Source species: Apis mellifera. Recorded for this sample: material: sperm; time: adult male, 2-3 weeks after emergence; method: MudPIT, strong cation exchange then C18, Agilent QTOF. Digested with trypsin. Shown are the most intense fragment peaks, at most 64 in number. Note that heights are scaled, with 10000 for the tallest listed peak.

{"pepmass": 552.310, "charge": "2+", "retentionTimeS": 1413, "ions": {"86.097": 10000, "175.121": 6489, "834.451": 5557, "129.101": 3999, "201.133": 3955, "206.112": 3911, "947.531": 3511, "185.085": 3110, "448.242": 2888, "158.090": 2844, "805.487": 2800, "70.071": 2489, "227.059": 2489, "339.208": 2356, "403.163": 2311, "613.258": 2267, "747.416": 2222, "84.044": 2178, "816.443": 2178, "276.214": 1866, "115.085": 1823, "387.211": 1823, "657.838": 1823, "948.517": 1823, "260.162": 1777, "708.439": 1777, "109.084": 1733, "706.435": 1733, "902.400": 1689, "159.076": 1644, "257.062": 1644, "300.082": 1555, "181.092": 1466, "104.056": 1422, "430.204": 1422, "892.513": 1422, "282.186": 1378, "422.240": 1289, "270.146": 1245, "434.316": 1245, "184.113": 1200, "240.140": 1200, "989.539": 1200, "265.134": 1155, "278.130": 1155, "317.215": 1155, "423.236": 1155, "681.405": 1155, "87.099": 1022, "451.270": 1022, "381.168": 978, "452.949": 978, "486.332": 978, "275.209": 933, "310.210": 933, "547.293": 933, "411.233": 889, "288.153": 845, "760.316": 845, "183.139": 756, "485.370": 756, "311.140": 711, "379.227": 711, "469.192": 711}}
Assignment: GVLSSLVWSR [99%]
PTMs: none
Molecular formula: C50H82N14O14
Monoisotopic mass: 1102.6135 Da
Cleavages seen: 6 of 9
Organism: Apis mellifera
Neutral mass: 1102.605 Da
Cleavage: one end was not made by the enzyme
Assigned peaks:
175.121 → y1
448.242 → y3
547.293 → y4
747.416 → y6
834.451 → y7
947.531 → y8
158.090 → y1-NH3
816.443 → y7-H2O
339.208 → b4-H2O
129.101 → a2
270.146 → internal LSS-H2O
288.153 → internal LSS
86.097 → imm L/I
87.099 → imm L/I iso1